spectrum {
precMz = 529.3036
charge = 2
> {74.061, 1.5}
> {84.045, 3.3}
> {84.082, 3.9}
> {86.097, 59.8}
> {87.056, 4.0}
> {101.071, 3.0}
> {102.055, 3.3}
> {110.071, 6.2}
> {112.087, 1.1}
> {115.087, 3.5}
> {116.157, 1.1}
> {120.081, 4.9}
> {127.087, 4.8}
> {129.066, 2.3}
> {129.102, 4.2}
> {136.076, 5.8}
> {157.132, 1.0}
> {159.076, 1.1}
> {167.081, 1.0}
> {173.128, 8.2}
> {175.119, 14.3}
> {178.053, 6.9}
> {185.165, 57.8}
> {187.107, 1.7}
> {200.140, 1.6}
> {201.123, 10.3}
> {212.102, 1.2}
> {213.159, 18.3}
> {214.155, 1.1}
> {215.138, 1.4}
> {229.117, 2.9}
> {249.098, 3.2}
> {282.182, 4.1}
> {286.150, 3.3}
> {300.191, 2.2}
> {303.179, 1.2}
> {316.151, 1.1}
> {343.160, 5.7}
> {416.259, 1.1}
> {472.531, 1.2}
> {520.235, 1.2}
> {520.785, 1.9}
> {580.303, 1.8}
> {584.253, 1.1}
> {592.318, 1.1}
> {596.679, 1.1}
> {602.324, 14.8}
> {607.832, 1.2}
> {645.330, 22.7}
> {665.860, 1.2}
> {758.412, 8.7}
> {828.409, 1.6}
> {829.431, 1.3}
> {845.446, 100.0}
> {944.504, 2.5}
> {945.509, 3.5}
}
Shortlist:
- LVSIDNIQR (prob. 99%)
Formula: C45H80N14O15
Precursor mass error: -0.1 ppm
Bond coverage: 7 of 8
Protein: Chromosomal replication initiator protein DnaA (dnaA, Q9I7C5)
Precursor neutral mass: 1056.593 Da
Stretches of unproven order: D5-N6
Fragment ions: {"175.119": "y1", "303.179": "y2", "416.259": "y3", "645.330": "y5", "758.412": "y6", "845.446": "y7", "944.504": "y8", "213.159": "b2", "300.191": "b3", "286.150": "y2-NH3", "828.409": "y7-NH3", "282.182": "b3-H2O", "185.165": "a2", "520.785": "parent-NH3++", "173.128": "int(SI-CO)", "187.107": "int(VS)", "201.123": "int(SI)", "229.117": "int(ID)", "316.151": "int(SID)", "343.160": "int(IDN)", "84.045": "Imm-Q-NH3", "86.097": "Imm-L/I", "87.056": "Imm-N", "101.071": "Imm-Q", "112.087": "Imm-R-NH3"}

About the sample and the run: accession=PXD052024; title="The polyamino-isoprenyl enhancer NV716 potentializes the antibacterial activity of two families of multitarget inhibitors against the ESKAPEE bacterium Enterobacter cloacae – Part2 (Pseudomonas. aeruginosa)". Species of origin: Pseudomonas aeruginosa BWHPSA046. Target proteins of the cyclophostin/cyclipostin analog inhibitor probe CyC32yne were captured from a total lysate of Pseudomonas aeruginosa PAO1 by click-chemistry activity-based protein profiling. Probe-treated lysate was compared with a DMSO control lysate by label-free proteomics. The sample: strain: PAO1; material: total cell lysate; extract: streptavidin enrichment of desthiobiotin-clicked proteins. For digestion, trypsin was used. MS used: Q Exactive Plus. Where isotope peaks gave a fragment's charge, it was converted to its singly charged m/z.